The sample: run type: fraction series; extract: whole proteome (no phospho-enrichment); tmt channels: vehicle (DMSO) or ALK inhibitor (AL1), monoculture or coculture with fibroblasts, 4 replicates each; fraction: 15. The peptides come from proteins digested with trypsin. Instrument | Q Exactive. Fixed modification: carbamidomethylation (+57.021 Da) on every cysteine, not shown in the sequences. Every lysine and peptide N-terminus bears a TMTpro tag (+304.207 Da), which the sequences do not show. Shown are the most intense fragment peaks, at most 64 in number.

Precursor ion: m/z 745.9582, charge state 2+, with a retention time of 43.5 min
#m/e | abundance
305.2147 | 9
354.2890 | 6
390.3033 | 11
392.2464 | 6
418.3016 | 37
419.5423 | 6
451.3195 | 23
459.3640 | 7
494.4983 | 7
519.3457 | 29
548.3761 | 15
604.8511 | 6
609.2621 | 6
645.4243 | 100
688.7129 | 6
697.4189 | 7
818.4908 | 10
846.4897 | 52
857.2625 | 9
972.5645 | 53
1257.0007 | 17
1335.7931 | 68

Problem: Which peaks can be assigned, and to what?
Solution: [(645.42, "y3"), (972.56, "y6"), (846.49, "b5"), (418.30, "b1"), (519.35, "b2"), (451.32, "y1"), (548.38, "y2"), (390.30, "a1"), (818.49, "a5"), (305.21, "cleaved tag")]

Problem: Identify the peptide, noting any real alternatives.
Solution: ITPTEPPK (prob. 99%)

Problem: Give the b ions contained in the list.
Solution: b1, b2 and b5.

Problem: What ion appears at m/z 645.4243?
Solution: m/z 645.4243 is y3: the last 3 residues (PPK), charge 1+.

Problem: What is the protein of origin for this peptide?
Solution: Intersectin-1 (ITSN1, Q15811), residues 1143 to 1150.

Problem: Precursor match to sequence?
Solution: Calc. m/z 745.9573, error +1.2 ppm.